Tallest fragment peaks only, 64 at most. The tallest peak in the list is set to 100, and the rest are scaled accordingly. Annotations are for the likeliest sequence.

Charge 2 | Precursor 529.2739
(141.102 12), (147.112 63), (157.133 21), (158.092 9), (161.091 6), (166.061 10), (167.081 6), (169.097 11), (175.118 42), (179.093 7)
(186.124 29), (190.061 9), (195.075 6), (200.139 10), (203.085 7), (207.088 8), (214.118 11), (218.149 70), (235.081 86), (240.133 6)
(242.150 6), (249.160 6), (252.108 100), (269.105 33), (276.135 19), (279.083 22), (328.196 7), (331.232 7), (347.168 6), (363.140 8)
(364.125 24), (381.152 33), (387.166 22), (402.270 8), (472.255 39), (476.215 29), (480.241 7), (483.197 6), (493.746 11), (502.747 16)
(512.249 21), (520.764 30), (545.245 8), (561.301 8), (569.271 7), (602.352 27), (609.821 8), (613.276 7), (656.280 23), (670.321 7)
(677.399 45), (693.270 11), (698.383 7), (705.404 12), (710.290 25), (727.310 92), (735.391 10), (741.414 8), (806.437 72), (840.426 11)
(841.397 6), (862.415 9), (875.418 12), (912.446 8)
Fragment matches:
147.112  y1
200.139  y2-H2O
218.149  y2
235.081  b2-NH3
252.108  b2
276.135  internal FQ
331.232  y3
347.168  internal FQA
363.140  b3-H2O
364.125  b3-NH3
381.152  b3
402.270  y4
472.255  y8^2+
476.215  internal EFQA
520.764  prec-NH3^2+
656.280  b5
677.399  y6
710.290  b6-NH3
727.310  b6
806.437  y7
Match: NHEFQAIAK 0.99
Modifications: none
Elemental formula: C47H72N14O14
Theoretical neutral mass: 1056.5352 Da
Precursor mass error: -1.9 ppm
Protein: (thale cress) hypothetical protein (At5g07900, A0A178URH7)
Location: 241-249
Protein's organism: Arabidopsis thaliana
Neutral mass: 1056.533 Da
Residues the ladder does not order: F4-Q5

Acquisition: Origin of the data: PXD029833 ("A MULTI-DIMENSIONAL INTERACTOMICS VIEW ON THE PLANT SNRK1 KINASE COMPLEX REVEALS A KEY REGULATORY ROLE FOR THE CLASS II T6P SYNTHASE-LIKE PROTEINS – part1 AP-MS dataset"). Source species: Arabidopsis thaliana. Protein digestion was performed with trypsin.